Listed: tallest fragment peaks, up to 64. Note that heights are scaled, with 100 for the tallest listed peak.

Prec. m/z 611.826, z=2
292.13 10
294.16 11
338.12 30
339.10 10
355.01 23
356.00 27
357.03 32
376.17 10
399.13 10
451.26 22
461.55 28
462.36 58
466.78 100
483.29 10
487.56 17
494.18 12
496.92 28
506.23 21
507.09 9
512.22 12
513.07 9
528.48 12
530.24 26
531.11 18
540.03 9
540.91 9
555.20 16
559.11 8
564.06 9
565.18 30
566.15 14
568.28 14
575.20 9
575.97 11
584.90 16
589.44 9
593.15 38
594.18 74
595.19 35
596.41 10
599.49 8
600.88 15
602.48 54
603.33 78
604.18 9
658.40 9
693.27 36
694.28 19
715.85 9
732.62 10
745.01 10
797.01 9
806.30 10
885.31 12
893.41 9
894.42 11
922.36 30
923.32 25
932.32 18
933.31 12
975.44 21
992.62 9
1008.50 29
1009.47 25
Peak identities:
mz,ion
338.12,y2
451.26,y3
565.18,y4
693.27,y5
806.30,y6
893.41,y7
1008.50,y8
555.20,y9^2
530.24,b5
658.40,b6
399.13,b4-18
512.22,b5-18
602.48,precursor-18^2
566.15,y4 iso1
694.28,y5 iso1
Likeliest peptide: LTDSLQNIYR, 99%
Mods: none | Matched intensity: 25% | Bond coverage: 8 of 9 | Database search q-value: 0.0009 | Order not shown by the fragments: Y9-R10

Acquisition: The peptides come from proteins digested with trypsin. Fragmentation type: CID. MS2 resolution: low (0.5 m/z tolerance).